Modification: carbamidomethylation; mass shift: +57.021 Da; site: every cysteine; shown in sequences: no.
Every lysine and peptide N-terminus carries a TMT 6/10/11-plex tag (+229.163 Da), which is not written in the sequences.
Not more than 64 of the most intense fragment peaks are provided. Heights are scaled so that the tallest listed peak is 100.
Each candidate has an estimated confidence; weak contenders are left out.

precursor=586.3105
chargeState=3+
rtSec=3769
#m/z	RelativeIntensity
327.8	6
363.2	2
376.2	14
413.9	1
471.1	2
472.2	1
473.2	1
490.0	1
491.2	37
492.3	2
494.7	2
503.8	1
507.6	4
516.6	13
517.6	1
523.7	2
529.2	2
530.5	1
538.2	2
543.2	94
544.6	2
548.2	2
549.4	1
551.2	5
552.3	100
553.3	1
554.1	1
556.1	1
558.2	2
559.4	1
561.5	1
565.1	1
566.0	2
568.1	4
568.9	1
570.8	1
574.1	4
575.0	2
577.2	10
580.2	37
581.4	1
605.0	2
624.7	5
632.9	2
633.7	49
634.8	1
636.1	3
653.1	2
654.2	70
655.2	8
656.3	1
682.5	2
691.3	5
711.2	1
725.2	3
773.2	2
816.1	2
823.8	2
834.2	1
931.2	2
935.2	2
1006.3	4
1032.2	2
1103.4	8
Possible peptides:
1. IEGTWDTAYDK	very high
Mods: only the fixed ones
Molecular formula: C74[13C]8H123N15[15N]2O25
Monoisotopic mass: 1755.9085 Da
Mass error: +0.7 ppm
Intensity explained: 83%
Bonds covered: 5 of 10
Protein: Adhesion G protein-coupled receptor L3 (Adgrl3, Q80TS3)
Residues: 365-375
Measured neutral mass: 1755.910 Da
Residues the ladder does not order: I1-W5, D6-T7
What each peak is:
376.2 → y1
491.2 → y2
654.2 → y3
327.8 → y3(2+)
725.2 → y4
471.1 → y6(2+)
516.6 → b7(2+)
1103.4 → b8
552.3 → b8(2+)
633.7 → b9(2+)
691.3 → b10(2+)
507.6 → b7-H2O(2+)
543.2 → b8-H2O(2+)
624.7 → b9-H2O(2+)
580.2 → prec-H2O(3+)
492.3 → y2 M+1
655.2 → y3 M+1

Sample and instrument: The material is from Mus musculus. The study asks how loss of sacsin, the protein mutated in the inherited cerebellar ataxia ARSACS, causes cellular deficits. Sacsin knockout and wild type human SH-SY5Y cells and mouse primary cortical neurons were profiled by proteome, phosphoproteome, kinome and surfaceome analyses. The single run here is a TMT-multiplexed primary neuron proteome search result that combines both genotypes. The digest was prepared with trypsin. Fragmented using CID. Fragment tolerance: 0.5 m/z.